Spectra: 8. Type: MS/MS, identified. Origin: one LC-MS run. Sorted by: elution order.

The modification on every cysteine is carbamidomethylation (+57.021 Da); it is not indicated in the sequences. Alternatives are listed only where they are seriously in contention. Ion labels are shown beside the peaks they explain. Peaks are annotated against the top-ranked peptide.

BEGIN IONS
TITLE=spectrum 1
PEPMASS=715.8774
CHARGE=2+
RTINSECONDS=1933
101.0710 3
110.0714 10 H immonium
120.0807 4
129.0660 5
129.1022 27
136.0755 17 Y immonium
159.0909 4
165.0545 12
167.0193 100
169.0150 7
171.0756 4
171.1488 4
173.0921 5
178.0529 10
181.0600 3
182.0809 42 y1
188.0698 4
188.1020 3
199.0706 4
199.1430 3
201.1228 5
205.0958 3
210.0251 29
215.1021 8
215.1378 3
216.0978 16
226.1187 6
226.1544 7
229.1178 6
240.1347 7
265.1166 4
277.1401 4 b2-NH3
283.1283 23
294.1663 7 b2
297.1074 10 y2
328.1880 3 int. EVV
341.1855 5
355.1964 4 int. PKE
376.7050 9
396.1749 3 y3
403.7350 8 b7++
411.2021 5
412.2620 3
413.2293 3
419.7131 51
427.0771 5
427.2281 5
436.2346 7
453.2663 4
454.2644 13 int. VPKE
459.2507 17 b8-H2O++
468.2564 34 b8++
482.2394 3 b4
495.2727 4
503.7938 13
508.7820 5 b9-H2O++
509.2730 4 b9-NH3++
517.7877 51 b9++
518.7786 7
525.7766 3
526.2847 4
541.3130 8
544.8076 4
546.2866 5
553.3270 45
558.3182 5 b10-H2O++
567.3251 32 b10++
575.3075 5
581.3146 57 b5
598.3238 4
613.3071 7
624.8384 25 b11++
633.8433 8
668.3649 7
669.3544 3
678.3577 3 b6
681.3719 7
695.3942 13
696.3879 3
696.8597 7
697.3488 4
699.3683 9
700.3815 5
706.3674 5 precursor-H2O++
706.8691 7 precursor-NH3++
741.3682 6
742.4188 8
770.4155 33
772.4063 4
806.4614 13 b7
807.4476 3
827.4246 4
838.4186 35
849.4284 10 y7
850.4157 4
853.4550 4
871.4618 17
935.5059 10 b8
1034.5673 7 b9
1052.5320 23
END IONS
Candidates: {"HRTSVPKEVVDY isolated at M+1": "99%"}
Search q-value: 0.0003 | Observed mass: 1429.740 Da (M+1 peak)

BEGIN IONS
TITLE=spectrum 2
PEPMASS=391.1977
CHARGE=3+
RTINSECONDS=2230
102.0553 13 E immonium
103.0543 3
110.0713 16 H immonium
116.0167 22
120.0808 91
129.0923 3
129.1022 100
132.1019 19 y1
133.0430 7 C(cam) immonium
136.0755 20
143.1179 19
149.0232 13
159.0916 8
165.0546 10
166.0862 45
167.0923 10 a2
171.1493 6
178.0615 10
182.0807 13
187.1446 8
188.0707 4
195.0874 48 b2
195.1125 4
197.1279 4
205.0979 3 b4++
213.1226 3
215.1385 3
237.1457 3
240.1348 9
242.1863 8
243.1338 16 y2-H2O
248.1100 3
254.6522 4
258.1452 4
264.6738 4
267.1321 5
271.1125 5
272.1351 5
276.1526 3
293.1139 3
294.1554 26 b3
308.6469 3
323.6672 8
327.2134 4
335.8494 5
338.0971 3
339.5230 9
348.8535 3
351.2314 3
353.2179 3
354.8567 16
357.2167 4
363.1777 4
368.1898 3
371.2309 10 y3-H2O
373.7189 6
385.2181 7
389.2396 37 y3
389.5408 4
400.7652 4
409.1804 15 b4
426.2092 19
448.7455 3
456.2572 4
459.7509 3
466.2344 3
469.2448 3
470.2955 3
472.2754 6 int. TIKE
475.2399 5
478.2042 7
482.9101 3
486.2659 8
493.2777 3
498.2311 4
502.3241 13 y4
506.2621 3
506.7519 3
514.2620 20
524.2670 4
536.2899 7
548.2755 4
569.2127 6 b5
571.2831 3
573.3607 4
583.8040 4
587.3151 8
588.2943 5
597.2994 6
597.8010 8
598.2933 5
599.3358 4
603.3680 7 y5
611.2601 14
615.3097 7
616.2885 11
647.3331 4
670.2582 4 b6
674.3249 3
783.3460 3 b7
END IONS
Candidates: {"GHVN(deam)CTIKEL": "99%"}
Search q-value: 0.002 | Observed mass: 1170.571 Da

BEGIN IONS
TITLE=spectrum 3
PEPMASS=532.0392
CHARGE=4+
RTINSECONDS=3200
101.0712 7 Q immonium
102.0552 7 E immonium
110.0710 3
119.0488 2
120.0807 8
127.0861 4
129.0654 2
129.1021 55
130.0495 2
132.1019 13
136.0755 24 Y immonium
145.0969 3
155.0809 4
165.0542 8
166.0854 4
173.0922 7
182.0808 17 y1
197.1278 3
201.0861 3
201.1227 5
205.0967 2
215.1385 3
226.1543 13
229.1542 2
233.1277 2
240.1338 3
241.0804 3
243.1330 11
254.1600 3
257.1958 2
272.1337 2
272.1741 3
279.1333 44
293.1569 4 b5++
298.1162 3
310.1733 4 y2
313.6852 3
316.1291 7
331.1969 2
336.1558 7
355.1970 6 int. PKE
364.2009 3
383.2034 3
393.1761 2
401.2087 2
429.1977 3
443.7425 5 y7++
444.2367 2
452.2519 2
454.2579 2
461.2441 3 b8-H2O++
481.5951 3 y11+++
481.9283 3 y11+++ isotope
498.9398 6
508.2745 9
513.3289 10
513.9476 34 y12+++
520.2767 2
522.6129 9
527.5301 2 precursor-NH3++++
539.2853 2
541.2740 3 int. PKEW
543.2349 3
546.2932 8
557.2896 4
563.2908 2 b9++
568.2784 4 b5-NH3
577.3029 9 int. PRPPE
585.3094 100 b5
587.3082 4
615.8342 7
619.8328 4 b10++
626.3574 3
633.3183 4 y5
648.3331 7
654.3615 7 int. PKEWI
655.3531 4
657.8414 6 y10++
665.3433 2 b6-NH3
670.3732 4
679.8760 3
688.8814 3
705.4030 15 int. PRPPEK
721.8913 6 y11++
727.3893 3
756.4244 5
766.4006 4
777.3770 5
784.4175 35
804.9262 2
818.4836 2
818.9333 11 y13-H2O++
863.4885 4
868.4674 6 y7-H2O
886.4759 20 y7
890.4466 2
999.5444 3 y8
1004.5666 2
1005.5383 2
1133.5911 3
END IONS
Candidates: {"GQKRDPKEWIPRPPEKY isolated at M+1": "99%"}
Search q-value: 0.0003 | Observed mass: 2124.128 Da (M+1 peak)

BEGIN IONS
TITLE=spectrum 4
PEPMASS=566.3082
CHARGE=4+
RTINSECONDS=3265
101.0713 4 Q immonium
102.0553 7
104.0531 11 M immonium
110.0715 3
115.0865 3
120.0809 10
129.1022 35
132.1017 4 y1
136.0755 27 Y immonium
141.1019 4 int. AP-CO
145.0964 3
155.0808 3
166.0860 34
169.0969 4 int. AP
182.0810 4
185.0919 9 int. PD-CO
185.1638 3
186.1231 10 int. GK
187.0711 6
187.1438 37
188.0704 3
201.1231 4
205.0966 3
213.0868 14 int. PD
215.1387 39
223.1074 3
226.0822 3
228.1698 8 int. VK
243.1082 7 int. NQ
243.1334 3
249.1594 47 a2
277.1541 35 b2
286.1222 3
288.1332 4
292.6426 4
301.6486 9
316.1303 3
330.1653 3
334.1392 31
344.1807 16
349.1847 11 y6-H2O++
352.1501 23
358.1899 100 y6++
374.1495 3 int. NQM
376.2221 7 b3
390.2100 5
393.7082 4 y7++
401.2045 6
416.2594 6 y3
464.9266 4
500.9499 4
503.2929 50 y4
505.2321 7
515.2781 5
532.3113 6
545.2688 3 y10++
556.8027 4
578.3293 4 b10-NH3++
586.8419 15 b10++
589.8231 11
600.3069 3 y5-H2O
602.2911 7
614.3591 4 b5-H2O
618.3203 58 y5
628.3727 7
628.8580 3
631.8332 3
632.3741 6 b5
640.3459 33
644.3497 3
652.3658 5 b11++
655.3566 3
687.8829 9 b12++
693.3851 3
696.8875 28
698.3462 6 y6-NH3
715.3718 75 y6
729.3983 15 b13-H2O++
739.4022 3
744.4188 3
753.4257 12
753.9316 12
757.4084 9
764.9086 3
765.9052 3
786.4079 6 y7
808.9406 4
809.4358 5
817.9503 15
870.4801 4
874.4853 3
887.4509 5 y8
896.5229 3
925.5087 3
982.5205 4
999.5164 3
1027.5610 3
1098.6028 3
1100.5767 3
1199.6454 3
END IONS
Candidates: {"YIVKQGKINQMATAPDSQRL isolated at M+1": "99%"}
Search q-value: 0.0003 | Observed mass: 2261.204 Da (M+1 peak)

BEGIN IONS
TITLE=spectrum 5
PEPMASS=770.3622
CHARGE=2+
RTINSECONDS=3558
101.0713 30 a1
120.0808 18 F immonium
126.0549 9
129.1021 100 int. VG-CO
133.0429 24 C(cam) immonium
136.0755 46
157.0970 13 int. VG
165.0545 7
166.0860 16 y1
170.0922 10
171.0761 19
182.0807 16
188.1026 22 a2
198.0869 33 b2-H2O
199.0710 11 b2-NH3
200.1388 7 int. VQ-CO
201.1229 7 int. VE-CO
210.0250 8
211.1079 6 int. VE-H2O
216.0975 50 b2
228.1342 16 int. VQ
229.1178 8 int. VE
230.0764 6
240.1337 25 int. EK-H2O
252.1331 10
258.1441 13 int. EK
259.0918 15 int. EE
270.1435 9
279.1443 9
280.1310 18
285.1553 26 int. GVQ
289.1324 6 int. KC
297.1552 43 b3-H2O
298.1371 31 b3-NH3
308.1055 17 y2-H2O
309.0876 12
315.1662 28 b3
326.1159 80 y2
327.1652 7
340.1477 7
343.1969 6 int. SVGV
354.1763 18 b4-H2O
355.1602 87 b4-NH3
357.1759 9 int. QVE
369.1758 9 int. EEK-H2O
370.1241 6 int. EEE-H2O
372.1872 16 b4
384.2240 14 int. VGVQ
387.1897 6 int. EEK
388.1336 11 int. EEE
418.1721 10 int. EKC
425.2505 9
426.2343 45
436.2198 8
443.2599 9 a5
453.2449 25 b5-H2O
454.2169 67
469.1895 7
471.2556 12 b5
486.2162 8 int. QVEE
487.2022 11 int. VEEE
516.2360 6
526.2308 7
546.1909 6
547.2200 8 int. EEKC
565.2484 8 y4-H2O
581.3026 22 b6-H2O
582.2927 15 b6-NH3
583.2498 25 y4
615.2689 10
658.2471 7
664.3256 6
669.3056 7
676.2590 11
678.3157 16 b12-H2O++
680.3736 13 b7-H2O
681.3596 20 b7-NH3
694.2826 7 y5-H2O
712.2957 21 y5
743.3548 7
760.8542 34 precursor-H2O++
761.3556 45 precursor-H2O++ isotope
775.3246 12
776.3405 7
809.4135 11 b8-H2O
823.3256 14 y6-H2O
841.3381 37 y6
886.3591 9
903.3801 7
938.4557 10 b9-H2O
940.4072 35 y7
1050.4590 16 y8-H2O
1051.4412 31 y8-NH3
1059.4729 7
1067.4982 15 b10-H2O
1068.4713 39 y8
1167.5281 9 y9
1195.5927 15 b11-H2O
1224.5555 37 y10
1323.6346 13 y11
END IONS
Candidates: {"QSVGVQVEEEKCF isolated at M+1": "99%"}
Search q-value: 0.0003 | Observed mass: 1538.710 Da (M+1 peak)

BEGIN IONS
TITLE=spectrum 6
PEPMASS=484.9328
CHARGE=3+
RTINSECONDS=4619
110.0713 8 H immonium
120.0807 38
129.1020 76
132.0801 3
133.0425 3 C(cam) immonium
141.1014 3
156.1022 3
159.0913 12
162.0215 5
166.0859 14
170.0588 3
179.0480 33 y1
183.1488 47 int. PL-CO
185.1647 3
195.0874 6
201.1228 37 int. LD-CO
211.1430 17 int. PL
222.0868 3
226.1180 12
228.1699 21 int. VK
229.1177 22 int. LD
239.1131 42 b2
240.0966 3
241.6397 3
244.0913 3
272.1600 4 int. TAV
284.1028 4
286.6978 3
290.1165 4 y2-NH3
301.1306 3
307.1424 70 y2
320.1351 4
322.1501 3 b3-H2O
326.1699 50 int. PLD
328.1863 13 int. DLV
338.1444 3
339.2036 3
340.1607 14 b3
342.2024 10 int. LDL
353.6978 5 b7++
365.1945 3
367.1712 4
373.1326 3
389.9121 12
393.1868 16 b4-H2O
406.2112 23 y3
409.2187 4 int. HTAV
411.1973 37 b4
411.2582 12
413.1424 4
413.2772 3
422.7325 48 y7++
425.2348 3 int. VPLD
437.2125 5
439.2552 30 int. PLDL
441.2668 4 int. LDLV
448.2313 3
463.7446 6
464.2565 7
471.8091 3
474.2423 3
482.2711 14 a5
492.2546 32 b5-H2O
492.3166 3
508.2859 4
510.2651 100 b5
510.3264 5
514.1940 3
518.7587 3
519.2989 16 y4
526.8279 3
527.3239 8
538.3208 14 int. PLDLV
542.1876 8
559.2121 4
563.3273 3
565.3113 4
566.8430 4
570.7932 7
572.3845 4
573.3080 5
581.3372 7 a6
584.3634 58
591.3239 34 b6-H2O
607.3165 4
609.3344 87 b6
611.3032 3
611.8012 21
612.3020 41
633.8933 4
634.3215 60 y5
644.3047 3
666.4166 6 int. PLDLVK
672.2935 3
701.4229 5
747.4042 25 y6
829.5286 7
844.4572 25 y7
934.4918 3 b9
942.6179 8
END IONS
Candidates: {"THTAVVPLDLVKC": "99%"}
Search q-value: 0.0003 | Observed mass: 1451.777 Da

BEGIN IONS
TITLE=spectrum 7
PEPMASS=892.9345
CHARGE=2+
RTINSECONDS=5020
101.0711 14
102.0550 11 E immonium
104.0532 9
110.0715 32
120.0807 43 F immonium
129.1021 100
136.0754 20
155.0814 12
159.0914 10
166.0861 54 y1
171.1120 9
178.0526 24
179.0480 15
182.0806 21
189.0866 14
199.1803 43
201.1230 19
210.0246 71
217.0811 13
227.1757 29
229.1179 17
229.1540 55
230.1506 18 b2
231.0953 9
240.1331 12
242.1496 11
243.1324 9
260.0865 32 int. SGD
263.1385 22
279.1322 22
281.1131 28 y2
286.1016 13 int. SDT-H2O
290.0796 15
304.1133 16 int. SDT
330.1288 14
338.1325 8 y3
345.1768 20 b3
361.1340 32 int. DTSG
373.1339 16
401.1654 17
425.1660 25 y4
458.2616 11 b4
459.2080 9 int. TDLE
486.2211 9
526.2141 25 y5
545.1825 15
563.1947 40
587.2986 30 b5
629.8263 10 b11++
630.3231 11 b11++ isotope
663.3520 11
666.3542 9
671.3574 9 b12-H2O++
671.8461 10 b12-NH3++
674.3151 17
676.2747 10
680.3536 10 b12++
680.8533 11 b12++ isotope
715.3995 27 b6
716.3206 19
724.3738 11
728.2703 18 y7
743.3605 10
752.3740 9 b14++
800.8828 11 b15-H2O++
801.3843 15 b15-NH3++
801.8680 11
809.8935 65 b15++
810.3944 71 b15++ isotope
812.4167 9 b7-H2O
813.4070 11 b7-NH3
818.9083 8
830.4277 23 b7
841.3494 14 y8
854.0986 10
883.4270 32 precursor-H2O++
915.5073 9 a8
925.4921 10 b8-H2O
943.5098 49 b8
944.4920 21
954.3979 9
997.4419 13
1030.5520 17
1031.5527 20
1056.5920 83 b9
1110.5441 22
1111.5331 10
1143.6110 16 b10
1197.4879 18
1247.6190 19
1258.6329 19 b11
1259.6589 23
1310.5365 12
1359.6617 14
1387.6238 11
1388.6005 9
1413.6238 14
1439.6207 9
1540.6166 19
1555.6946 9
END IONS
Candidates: {"KTDLEKDIISDTSGDF isolated at M+1": "99%"}
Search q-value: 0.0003 | Observed mass: 1783.854 Da (M+1 peak)

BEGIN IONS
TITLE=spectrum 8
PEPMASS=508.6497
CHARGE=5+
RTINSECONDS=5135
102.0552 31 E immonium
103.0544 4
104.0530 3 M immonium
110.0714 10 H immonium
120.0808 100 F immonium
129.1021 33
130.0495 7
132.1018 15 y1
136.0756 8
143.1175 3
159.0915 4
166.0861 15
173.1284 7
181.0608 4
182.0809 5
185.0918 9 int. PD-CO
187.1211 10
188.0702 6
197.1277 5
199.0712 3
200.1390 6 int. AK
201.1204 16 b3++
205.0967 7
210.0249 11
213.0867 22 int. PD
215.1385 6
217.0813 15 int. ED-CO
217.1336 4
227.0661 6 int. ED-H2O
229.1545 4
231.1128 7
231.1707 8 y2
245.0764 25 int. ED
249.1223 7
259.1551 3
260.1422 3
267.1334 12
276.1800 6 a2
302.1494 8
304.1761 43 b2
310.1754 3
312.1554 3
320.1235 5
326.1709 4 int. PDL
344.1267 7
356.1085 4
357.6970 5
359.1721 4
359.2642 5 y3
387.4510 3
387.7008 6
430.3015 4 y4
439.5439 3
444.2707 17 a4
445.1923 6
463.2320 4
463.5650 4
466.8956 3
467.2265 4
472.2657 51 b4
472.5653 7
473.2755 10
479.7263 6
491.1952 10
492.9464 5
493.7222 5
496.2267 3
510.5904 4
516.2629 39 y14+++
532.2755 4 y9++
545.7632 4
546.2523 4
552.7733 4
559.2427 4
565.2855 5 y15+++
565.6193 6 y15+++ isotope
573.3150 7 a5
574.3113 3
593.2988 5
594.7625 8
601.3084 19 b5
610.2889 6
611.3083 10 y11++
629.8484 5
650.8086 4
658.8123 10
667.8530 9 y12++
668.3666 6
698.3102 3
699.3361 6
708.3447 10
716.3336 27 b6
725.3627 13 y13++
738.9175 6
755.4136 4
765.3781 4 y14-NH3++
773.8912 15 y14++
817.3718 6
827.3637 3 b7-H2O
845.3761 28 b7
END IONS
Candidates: {"RFPAEDEFPDLSAHNNHMAKVL isolated at M+1": "99%"}
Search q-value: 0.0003 | Observed mass: 2538.212 Da (M+1 peak)

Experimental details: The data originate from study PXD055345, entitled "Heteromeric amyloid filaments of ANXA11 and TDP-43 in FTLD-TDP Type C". The sample under study is from Homo sapiens. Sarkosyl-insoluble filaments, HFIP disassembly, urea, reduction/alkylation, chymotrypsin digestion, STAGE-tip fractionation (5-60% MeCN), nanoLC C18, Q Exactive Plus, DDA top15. Sample conditions: material: prefrontal cortex, sarkosyl-insoluble filament extract; clinical group: FTLD-TDP type C; extract: sarkosyl-insoluble, chymotrypsin digest; fraction: 1. Digestion: chymotrypsin. Instrument used: Q Exactive Plus. Fragmentation used: HCD.